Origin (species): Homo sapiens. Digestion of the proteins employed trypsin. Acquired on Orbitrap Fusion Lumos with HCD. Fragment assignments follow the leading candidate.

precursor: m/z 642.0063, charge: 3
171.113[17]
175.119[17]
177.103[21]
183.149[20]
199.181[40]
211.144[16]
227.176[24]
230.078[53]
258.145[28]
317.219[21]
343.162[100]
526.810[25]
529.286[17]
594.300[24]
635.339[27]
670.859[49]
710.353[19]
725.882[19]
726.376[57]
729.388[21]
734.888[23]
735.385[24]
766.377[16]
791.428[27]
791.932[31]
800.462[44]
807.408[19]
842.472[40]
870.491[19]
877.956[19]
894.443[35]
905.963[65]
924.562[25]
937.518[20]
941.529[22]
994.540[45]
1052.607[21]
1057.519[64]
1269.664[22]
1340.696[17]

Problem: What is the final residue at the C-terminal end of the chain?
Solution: Lysine, K.

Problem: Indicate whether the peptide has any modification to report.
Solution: Yes, it bears carbamidomethylation on D3.

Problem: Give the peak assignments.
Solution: {"b2": 171.113, "internal GD[+57.0215]": 230.078, "y3": 317.219, "b3": 343.162, "y13^2": 635.339, "y14^2": 670.859, "y15-17^2": 726.376, "y15^2": 734.888, "y15^2+i": 735.385, "y16^2": 791.428, "y16^2+i": 791.932, "y9": 800.462, "y18^2": 905.963, "y10": 937.518, "y11": 994.540, "y13": 1269.664, "y14": 1340.696}

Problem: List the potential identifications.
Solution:
1. IGD[+57.0215]LQAFQGHGAGNLAGLK, fairly confident

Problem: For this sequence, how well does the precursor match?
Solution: Error in ppm: +0.4 (calculated m/z 642.0060).

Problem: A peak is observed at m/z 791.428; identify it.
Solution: You are looking at y16^2 at m/z 791.428, which corresponds to the last 16 residues (LQAFQGHGAGNLAGLK), charge 2+.

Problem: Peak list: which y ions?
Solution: y3, y9, y10, y11, y13, y14, y15, y16 and y18.

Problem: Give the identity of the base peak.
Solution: Peak m/z 343.162 -> b3: the first 3 residues (IGD), charge 1+.